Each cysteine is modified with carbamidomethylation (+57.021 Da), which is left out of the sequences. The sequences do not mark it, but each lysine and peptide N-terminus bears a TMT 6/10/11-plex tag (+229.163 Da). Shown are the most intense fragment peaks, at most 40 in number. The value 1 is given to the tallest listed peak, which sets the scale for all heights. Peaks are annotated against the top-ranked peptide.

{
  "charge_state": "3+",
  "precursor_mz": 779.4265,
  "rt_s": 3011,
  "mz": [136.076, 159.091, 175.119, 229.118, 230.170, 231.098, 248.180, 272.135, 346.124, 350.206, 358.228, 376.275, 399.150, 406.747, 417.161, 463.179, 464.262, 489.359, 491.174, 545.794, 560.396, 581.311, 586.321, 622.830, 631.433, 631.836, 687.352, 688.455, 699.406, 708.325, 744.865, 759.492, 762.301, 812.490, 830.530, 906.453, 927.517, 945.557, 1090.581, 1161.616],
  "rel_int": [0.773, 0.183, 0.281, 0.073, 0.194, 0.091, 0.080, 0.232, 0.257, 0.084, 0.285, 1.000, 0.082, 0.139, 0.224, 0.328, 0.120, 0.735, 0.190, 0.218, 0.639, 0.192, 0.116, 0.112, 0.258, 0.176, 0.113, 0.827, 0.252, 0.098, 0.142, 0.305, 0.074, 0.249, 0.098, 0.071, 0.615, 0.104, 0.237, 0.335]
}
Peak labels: 376.275 is y1 +K, 489.359 is y2 +L, 560.396 is y3 +A, 631.433 is y4 +A, 688.455 is y5 +G, 759.492 is y6 +A, 830.530 is y7 +A, 945.557 is y8 +D, 358.228 is b1 +Q, 586.321 is b3 +PM, 699.406 is b4 +L, 812.490 is b5 +L, 927.517 is b6 +D, 1090.581 is b7 +Y, 1161.616 is b8 +A, 229.118 is internal LD, 231.098 is internal TE, 346.124 is internal TED, 417.161 is internal ATED, 136.076 is imm Y, 230.170 is cleaved tag
Sequence: QPMLLDYATEDAAGAALK
Estimated confidence: 99%
Modifications: only the fixed ones
Calculated monoisotopic mass: 2335.2499 Da
Error: +3.3 ppm
Bonds covered: 15 of 17
Precursor neutral mass: 2335.258 Da

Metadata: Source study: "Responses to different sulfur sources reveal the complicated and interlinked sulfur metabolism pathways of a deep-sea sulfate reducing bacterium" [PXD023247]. Species: Oceanidesulfovibrio marinus. Sample details: run type: fraction series; strain: CS1; material: cells. Cleaved with trypsin. Setup: Q Exactive Plus, HCD.